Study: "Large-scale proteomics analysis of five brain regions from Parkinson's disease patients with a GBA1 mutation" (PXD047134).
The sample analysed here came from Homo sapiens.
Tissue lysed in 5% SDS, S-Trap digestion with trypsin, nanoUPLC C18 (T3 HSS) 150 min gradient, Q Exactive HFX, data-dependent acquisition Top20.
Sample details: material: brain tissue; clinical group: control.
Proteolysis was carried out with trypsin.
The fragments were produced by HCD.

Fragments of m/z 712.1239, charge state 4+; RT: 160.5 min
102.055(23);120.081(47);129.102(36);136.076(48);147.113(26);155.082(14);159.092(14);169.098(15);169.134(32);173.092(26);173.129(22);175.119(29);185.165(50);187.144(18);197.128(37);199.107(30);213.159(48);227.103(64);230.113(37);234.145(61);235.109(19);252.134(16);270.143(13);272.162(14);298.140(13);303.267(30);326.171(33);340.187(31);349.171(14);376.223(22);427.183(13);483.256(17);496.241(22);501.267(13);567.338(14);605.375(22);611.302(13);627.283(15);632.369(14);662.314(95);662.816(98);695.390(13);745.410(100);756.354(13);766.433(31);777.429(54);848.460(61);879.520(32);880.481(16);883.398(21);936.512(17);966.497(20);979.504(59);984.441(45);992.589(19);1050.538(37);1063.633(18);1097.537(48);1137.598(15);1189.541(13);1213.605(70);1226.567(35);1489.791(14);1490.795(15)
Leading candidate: TQTAVASEEGPATLPEAEALLAQHAALR (90%)
Explained intensity: 29% | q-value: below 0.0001 | Organism: Homo sapiens | Neutral mass: 2844.466 Da
Peak assignments:
m/z 175.119: y1+
m/z 567.338: y5+
m/z 695.390: y6+
m/z 766.433: y7+
m/z 879.520: y8+
m/z 992.589: y9+
m/z 1063.633: y10+
m/z 632.369: y12++
m/z 1489.791: y14+
m/z 745.410: y14++
m/z 936.512: y18++
m/z 1137.598: y22++
m/z 230.113: b2+
m/z 501.267: b5+
m/z 483.256: b5-H2O+
m/z 1226.567: b13-NH3+
m/z 252.134: internal PAT-H2O
m/z 270.143: internal PAT
m/z 272.162: internal TAV
m/z 298.140: internal PEA
m/z 340.187: internal LPE
m/z 427.183: internal PEAE
m/z 611.302: internal PEAEAL
m/z 102.055: imm(E)
m/z 1490.795: y14+ isotope